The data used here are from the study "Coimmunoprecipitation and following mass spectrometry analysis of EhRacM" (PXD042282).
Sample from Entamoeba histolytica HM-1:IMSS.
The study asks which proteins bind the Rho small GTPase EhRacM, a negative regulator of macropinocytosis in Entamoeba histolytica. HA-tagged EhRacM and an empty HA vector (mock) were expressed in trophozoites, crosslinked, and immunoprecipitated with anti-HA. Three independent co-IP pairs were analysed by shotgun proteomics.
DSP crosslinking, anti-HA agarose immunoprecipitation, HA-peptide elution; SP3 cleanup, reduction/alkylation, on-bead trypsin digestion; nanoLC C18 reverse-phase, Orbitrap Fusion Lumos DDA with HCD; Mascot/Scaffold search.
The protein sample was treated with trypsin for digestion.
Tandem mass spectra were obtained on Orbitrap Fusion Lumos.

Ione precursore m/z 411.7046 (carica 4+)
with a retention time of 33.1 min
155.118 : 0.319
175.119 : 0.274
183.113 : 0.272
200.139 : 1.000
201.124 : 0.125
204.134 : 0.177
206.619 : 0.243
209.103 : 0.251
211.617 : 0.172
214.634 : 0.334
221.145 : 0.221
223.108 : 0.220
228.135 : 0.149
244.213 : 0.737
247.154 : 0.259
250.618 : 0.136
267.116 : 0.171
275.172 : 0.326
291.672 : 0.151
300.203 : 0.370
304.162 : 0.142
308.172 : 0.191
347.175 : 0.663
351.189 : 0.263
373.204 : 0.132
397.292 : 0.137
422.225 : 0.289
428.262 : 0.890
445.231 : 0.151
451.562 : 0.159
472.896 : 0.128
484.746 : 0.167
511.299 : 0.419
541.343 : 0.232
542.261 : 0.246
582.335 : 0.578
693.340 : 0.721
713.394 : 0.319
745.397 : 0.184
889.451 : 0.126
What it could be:
  NLSGHM(ox)VGSYAVHAGK (confidence 99%)
Calculated monoisotopic mass: 1642.7886 Da
Mass error: +0.4 ppm
Bond coverage: 8 of 15
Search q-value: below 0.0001
Protein's organism: Entamoeba histolytica
Neutral mass: 1642.789 Da
Order not fixed by the main ion series: N1-L2, S3-V7, G8-S9, G15-K16
Matched peaks: 204.13 (y(2)), 275.17 (y(3)), 206.62 (y(4)(2+)), 511.30 (y(5)), 582.34 (y(6)), 291.67 (y(6)(2+)), 745.40 (y(7)), 373.20 (y(7)(2+)), 889.45 (y(9)), 445.23 (y(9)(2+)), 472.90 (y(14)(3+)), 228.14 (b(2)), 200.14 (a(2)), 308.17 (int. AVH)
Another precursor seems to contribute: RGHAVGDIPGVR, 3+, precursor 411.90. Ions: 175.12 (y(1)), 351.19 (b(3)), 422.23 (b(4)), 428.26 (y(4)), 541.34 (y(5)), 693.34 (b(7)), 713.39 (y(7))